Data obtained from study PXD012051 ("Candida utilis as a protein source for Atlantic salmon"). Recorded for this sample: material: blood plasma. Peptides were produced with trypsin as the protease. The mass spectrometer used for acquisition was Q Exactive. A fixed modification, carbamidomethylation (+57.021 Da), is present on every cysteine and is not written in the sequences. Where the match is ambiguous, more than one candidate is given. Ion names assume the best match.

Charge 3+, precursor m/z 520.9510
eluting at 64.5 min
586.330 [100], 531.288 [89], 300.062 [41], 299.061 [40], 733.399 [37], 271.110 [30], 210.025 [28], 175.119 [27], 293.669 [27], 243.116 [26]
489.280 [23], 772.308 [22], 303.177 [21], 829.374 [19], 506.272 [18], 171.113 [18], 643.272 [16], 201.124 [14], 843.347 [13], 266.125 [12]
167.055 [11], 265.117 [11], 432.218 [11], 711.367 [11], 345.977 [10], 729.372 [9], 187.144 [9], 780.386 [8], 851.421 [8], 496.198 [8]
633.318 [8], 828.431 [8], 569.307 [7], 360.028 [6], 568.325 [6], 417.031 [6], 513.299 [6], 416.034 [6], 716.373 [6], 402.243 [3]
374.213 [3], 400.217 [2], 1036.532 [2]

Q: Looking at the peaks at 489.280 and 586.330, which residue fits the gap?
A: That is a gap of 97.050, so it matches proline (P) (residue mass 97.053).

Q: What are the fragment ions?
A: 175.119 is y1 +R, 402.243 is y3 +NI, 489.280 is y4 +S, 586.330 is y5 +P, 293.669 is y5^2, 733.399 is y6 +F, 400.217 is b4, 513.299 is b5 +I, 729.372 is b7 +DT, 828.431 is b8 +V, 568.325 is y5-H2O, 569.307 is y5-NH3, 716.373 is y6-NH3, 711.367 is b7-H2O

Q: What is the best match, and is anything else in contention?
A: AKEAIDTVFPSNIR (confident, 99%)

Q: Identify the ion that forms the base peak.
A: The identity of the m/z 586.330 peak is y5: the last 5 residues (PSNIR), charge 1+.